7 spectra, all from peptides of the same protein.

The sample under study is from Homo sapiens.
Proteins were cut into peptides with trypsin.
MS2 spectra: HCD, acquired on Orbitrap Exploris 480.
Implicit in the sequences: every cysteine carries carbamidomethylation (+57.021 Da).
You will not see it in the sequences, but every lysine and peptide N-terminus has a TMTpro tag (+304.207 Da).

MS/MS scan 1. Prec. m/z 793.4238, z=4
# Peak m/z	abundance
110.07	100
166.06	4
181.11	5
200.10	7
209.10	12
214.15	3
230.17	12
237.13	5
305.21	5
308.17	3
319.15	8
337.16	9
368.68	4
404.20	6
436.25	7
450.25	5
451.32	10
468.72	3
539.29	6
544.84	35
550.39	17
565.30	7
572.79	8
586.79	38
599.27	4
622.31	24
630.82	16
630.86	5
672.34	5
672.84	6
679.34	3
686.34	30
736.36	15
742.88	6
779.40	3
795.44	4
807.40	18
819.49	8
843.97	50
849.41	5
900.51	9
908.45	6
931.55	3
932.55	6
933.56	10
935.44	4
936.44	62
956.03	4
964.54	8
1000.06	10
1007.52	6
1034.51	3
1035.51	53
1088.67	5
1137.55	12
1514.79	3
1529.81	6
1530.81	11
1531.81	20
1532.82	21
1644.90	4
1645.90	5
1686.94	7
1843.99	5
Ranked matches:
#1 MEGGGAEVHAQLPSLEGDLRGPDVK (high, 99%)
Annotated peaks:
- immonium H, 110.07
- HA-CO internal, 181.11
- AQ internal, 200.10
- HA internal, 209.10
- VH internal, 237.13
- tag ion, 305.21
- VHA internal, 308.17
- HAQ internal, 337.16
- b1, 436.25
- HAQL internal, 450.25
- y1, 451.32
- y7 2+, 544.84
- y2, 550.39
- b2, 565.30
- b9 2+, 586.79
- PSLEGD internal, 599.27
- b10 2+, 622.31
- y9 2+, 630.86
- b4, 679.34
- b11 2+, 686.34
- b5, 736.36
- b12 2+, 742.88
- a6, 779.40
- y12 2+, 795.44
- b6, 807.40
- y5, 819.49
- y13 2+, 843.97
- y14 2+, 900.51
- a7, 908.45
- b7, 936.44
- y15-NH3 2+, 956.03
- y15 2+, 964.54
- y16 2+, 1000.06
- a8, 1007.52
- b8, 1035.51
- y7, 1088.67
- y13, 1686.94

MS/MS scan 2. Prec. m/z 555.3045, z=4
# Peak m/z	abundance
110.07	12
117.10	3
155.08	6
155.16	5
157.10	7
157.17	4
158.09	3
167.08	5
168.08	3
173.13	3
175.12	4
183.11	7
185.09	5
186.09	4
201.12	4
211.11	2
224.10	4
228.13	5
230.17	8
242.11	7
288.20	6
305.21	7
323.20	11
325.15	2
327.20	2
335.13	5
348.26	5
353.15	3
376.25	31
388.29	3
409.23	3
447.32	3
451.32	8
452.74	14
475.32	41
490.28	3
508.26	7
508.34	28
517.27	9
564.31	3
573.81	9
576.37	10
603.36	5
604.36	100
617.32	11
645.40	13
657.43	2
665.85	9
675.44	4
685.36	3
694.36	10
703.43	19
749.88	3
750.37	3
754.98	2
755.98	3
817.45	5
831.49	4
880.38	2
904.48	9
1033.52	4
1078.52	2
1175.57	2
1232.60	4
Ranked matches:
#1 AVEVQGPSLESGDHGK (high, 99%)
Annotated peaks:
- immonium H, 110.07
- GP internal, 155.08
- PS-CO internal, 157.10
- QG-CO internal, 158.09
- PS-H2O internal, 167.08
- SL-CO internal, 173.13
- SL-H2O internal, 183.11
- PS internal, 185.09
- QG internal, 186.09
- SL internal, 201.12
- GPS-H2O internal, 224.10
- VQ internal, 228.13
- GPS internal, 242.11
- tag ion, 305.21
- y3 2+, 323.20
- a1, 348.26
- b1, 376.25
- y5 2+, 409.23
- a2, 447.32
- y1, 451.32
- y6 2+, 452.74
- b2, 475.32
- y7-H2O 2+, 508.26
- y2, 508.34
- y7 2+, 517.27
- y8 2+, 573.81
- a3, 576.37
- b3, 604.36
- y9 2+, 617.32
- y3, 645.40
- y10 2+, 665.85
- a4, 675.44
- y11-H2O 2+, 685.36
- y11 2+, 694.36
- b4, 703.43
- y12-NH3 2+, 749.88
- y5, 817.45
- b5, 831.49
- y6, 904.48
- y7, 1033.52

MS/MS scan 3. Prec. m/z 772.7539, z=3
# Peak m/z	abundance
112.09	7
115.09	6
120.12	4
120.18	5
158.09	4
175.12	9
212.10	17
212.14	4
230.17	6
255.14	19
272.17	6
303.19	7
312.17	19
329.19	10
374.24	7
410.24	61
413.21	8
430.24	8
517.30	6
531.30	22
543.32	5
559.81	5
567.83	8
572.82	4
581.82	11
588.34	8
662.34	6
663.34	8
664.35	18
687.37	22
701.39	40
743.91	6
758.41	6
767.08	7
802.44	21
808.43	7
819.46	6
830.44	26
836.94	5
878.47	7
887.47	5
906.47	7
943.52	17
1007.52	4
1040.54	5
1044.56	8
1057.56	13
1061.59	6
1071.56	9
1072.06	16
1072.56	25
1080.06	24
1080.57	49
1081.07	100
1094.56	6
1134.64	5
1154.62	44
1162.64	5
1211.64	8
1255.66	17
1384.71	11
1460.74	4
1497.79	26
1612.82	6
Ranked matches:
#1 GSRVDIETPNLEGTLTGPR (high, 99%)
Annotated peaks:
- immonium R-NH3, 112.09
- y1-NH3, 158.09
- y1, 175.12
- PN internal, 212.10
- y2-NH3, 255.14
- y2, 272.17
- b3 2+, 303.19
- y3-NH3, 312.17
- y3, 329.19
- b5 2+, 410.24
- y4-NH3, 413.21
- y4, 430.24
- b7 2+, 531.30
- y5, 543.32
- b8-H2O 2+, 572.82
- b8 2+, 581.82
- b3-NH3, 588.34
- b10 2+, 687.37
- y7, 701.39
- b11 2+, 743.91
- precursor-NH3 3+, 767.08
- b5-NH3, 802.44
- b12 2+, 808.43
- b5, 819.46
- y8, 830.44
- b13 2+, 836.94
- b14-H2O 2+, 878.47
- b14 2+, 887.47
- y9, 943.52
- y10-NH3, 1040.54
- b7-NH3, 1044.56
- y10, 1057.56
- b7, 1061.59
- a8, 1134.64
- y11, 1154.62
- b8, 1162.64
- y12, 1255.66
- y13, 1384.71
- y14, 1497.79
- y15, 1612.82

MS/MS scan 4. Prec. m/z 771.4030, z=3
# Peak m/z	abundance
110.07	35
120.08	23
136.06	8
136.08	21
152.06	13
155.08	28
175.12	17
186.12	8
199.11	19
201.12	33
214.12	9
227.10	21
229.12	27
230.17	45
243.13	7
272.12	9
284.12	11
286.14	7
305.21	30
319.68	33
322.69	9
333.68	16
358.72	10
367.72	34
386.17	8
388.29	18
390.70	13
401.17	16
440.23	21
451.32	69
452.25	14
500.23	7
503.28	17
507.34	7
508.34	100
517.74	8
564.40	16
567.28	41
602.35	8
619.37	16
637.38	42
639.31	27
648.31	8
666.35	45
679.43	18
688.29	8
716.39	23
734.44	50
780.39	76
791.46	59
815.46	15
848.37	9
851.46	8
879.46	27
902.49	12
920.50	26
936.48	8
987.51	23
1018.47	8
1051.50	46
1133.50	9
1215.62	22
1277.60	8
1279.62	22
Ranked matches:
#1 M(+15.99)DVNVGDIDIEGPEGK (high, 99%)
Annotated peaks:
- GP internal, 155.08
- VN-CO internal, 186.12
- PE-CO internal, 199.11
- DI-CO internal, 201.12
- VN internal, 214.12
- PE internal, 227.10
- DI internal, 229.12
- IE internal, 243.13
- VGD internal, 272.12
- EGP internal, 284.12
- GDI internal, 286.14
- tag ion, 305.21
- y4-H2O 2+, 358.72
- y4 2+, 367.72
- NVGD internal, 386.17
- GDID internal, 401.17
- y1, 451.32
- b1, 452.25
- b2-CH4SO, 503.28
- y2, 508.34
- b2, 567.28
- b3-CH4SO, 602.35
- y3-H2O, 619.37
- y3, 637.38
- b3, 666.35
- b4-CH4SO, 716.39
- y4, 734.44
- b4, 780.39
- y5, 791.46
- b5-CH4SO, 815.46
- a5, 851.46
- b5, 879.46
- y6-H2O, 902.49
- y6, 920.50
- b6, 936.48
- b7-CH4SO, 987.51
- b7, 1051.50
- b9-CH4SO, 1215.62
- b9, 1279.62

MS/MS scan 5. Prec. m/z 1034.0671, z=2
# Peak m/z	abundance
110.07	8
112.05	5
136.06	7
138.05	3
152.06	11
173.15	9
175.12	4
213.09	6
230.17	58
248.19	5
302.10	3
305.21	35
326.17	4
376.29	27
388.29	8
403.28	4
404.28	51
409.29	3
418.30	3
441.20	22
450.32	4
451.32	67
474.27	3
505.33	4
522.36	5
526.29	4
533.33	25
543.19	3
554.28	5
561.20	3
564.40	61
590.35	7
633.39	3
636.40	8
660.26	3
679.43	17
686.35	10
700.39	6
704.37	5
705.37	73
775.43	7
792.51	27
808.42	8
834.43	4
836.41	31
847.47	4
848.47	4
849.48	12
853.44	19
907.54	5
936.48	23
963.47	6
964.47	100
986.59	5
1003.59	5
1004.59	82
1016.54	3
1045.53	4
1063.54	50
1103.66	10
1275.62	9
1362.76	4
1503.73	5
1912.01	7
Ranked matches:
#1 VEGDMQVPDLDIK (high, 99%)
Annotated peaks:
- PD internal, 213.09
- EGD internal, 302.10
- tag ion, 305.21
- PDL internal, 326.17
- a1, 376.29
- b1, 404.28
- PDLD internal, 441.20
- y1, 451.32
- a2, 505.33
- b2, 533.33
- PDLDI internal, 554.28
- y2, 564.40
- b3, 590.35
- y3, 679.43
- b4, 705.37
- y4, 792.51
- a5, 808.42
- b5, 836.41
- y5, 907.54
- a6, 936.48
- b6, 964.47
- y6-H2O, 986.59
- y6, 1004.59
- b7-H2O, 1045.53
- b7, 1063.54
- y7, 1103.66
- b9, 1275.62
- y9, 1362.76
- b11, 1503.73

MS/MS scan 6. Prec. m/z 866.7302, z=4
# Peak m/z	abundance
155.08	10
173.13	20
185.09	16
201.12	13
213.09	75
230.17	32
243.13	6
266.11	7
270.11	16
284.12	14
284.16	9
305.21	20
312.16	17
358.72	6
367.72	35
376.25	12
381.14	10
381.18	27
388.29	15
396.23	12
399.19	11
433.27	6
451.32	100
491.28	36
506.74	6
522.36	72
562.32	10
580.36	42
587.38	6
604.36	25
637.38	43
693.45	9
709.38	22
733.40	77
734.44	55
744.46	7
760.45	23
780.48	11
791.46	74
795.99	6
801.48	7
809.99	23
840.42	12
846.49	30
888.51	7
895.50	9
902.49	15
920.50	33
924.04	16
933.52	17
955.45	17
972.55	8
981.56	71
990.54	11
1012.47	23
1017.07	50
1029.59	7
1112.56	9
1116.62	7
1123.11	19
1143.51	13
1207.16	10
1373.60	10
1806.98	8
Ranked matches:
#1 ADIEISGPKVDIDAPDVSIEGPDAK (high, 99%)
Annotated peaks:
- GP internal, 155.08
- IS-CO internal, 173.13
- PD-CO internal, 185.09
- IS internal, 201.12
- PD internal, 213.09
- IE internal, 243.13
- GPD internal, 270.11
- DAP internal, 284.12
- tag ion, 305.21
- PDV internal, 312.16
- y4-H2O 2+, 358.72
- y4 2+, 367.72
- b1, 376.25
- y5 2+, 396.23
- PDVS internal, 399.19
- y1, 451.32
- b2, 491.28
- y2, 522.36
- GPK internal, 587.38
- b3, 604.36
- y3, 637.38
- b4, 733.40
- y4, 734.44
- PKVD internal, 744.46
- b9 2+, 760.45
- y5, 791.46
- b10-NH3 2+, 801.48
- b10 2+, 809.99
- b5, 846.49
- y6-H2O, 902.49
- y6, 920.50
- b12 2+, 924.04
- b6, 933.52
- b13-H2O 2+, 972.55
- b13 2+, 981.56
- b7, 990.54
- b14 2+, 1017.07
- b16 2+, 1123.11
- b18-H2O 2+, 1207.16
Probably co-isolated: QEFMDGMTELGCDSIEK/3 at m/z 866.75, with b2 562.32, y2 580.36, y3 693.45, b3 709.38, y4 780.48, b4 840.42, y5 895.50, b5 955.45, b6 1012.47, y7 1112.56, b7 1143.51, b9 1373.60

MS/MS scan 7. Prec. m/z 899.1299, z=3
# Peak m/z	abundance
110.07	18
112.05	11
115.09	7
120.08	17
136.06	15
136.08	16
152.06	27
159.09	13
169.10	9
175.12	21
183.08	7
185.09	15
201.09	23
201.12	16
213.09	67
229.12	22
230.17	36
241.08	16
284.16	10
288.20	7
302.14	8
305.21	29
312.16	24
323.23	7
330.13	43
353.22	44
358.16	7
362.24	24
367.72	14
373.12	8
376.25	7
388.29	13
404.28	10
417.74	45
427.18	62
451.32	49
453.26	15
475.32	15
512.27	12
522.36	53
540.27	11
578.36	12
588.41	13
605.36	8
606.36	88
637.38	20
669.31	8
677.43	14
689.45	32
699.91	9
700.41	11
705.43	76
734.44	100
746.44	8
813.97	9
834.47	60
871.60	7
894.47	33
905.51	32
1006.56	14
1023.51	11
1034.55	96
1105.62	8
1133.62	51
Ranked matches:
#1 GPFVEAEVPDVDLECPDAK (high, 99%)
Annotated peaks:
- immonium F, 120.08
- EA-H2O internal, 183.08
- PD-CO internal, 185.09
- EA internal, 201.09
- VE-CO internal, 201.12
- PD internal, 213.09
- VE internal, 229.12
- tag ion, 305.21
- VPD internal, 312.16
- EAE internal, 330.13
- DLE internal, 358.16
- b1, 362.24
- y4 2+, 367.72
- CPD internal, 373.12
- PDVD internal, 427.18
- y1, 451.32
- y2, 522.36
- PDVDL internal, 540.27
- a3, 578.36
- b3, 606.36
- y3, 637.38
- PDVDLE internal, 669.31
- a4, 677.43
- b4, 705.43
- y4, 734.44
- b5, 834.47
- y5, 894.47
- b6, 905.51
- a7, 1006.56
- y6, 1023.51
- b7, 1034.55
- a8, 1105.62
- b8, 1133.62

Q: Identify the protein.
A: Neuroblast differentiation-associated protein AHNAK (AHNAK, Q09666).